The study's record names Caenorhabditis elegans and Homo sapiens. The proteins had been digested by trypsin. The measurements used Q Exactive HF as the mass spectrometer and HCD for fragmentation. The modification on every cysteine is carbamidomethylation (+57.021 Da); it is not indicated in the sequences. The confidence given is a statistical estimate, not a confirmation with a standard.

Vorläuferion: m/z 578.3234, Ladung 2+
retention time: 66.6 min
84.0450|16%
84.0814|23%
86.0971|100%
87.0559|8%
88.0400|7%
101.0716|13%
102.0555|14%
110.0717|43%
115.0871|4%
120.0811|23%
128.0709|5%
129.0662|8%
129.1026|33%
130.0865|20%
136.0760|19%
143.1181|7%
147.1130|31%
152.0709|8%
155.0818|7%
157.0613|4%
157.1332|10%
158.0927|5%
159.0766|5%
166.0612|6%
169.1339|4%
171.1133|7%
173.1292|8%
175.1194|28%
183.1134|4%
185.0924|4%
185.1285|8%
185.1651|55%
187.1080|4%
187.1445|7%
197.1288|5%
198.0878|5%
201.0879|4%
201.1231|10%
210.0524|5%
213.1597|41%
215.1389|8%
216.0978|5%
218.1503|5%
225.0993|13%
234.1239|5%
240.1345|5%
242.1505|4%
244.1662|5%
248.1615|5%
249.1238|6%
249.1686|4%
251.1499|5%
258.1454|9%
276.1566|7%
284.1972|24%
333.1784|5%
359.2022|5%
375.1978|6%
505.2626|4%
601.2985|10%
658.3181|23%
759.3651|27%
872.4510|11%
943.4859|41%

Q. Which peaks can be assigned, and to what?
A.
m/z 175.1194: y(1) +R
m/z 375.1978: y(3) +AE
m/z 601.2985: y(5) +PE
m/z 658.3181: y(6) +G
m/z 759.3651: y(7) +T
m/z 872.4510: y(8) +L
m/z 943.4859: y(9) +A
m/z 213.1597: b(2) +IV
m/z 284.1972: b(3) +A
m/z 158.0927: y(1)-NH3
m/z 185.1651: a(2)
m/z 143.1181: internal VA-CO
m/z 155.0818: internal GP
m/z 157.1332: internal AL-CO
m/z 159.0766: internal TG
m/z 171.1133: internal VA
m/z 185.1285: internal AL
m/z 187.1445: internal LT-CO
m/z 197.1288: internal LT-H2O
m/z 201.0879: internal EA
m/z 215.1389: internal LT
m/z 84.0450: imm(E-H2O)
m/z 86.0971: imm(L/I)
m/z 102.0555: imm(E)

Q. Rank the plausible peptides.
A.
* IVALTGPEAER (99%)

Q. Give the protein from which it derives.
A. Alanine--tRNA ligase, cytoplasmic (aars-2, O01541, Caenorhabditis elegans), residues 753 to 763.

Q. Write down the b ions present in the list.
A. b2 and b3.